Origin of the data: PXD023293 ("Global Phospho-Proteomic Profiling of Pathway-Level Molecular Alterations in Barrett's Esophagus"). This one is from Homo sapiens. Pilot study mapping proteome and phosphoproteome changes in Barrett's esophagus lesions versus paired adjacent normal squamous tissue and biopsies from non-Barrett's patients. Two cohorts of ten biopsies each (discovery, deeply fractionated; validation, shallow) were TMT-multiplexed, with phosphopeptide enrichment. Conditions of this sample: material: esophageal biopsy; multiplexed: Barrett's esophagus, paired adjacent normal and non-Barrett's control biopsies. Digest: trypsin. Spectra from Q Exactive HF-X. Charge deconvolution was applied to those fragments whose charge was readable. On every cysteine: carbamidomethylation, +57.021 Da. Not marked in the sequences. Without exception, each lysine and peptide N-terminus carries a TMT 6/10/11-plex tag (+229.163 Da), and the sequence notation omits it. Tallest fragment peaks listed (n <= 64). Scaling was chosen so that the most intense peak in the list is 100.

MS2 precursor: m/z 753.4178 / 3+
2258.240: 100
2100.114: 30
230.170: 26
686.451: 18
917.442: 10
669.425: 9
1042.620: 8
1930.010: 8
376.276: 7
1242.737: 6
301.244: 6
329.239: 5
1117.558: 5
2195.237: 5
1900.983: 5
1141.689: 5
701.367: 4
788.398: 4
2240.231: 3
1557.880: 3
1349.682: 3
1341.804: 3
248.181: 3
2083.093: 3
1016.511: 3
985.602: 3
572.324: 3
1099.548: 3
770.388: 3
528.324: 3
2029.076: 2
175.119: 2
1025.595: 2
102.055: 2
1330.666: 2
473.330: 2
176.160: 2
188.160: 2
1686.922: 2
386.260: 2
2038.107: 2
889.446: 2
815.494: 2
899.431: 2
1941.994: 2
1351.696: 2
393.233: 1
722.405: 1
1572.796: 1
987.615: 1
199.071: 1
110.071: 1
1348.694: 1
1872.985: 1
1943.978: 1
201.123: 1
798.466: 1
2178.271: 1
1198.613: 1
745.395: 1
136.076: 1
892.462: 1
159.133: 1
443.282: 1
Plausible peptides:
1. VGGEESEVTVGGLEPGRK (0.99)
Formula: C91[13C]8H166N24[15N]2O33 | Precursor mass error: -0.2 ppm | Matched intensity: 75% | Cleavages seen: 15 of 17 | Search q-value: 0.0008 | Source protein: Tenascin-X (TNXB, P22105) | Organism: Homo sapiens | Measured neutral mass: 2257.232 Da
Peak labels:
2258.240: 100 (parent)
2100.114: 30 (n/a)
230.170: 26 (cleaved tag)
686.451: 18 (y4)
917.442: 10 (b7)
669.425: 9 (y4-NH3)
1042.620: 8 (y8)
1930.010: 8 (y17)
376.276: 7 (y1)
1242.737: 6 (y10)
301.244: 6 (a1)
329.239: 5 (b1)
1117.558: 5 (b9)
2195.237: 5 (n/a)
1900.983: 5 (n/a)
1141.689: 5 (y9)
701.367: 4 (b5)
788.398: 4 (b6)
2240.231: 3 (n/a)
1557.880: 3 (y13)
1349.682: 3 (n/a)
1341.804: 3 (y11)
248.181: 3 (n/a)
2083.093: 3 (n/a)
1016.511: 3 (b8)
985.602: 3 (y7)
572.324: 3 (b4)
1099.548: 3 (b9-H2O)
770.388: 3 (b6-H2O)
528.324: 3 (n/a)
2029.076: 2 (n/a)
175.119: 2 (n/a)
1025.595: 2 (y8-NH3)
102.055: 2 (immonium E)
1330.666: 2 (b12)
473.330: 2 (n/a)
176.160: 2 (n/a)
188.160: 2 (n/a)
1686.922: 2 (y14)
386.260: 2 (b2)
2038.107: 2 (n/a)
889.446: 2 (a7)
815.494: 2 (y5)
899.431: 2 (b7-H2O)
1941.994: 2 (n/a)
1351.696: 2 (n/a)
393.233: 1 (n/a)
722.405: 1 (n/a)
1572.796: 1 (b14)
987.615: 1 (n/a)
199.071: 1 (n/a)
110.071: 1 (n/a)
1348.694: 1 (n/a)
1872.985: 1 (y16)
1943.978: 1 (n/a)
201.123: 1 (n/a)
798.466: 1 (y5-NH3)
2178.271: 1 (n/a)
1198.613: 1 (b10-H2O)
745.395: 1 (n/a)
136.076: 1 (n/a)
892.462: 1 (n/a)
159.133: 1 (n/a)
443.282: 1 (b3)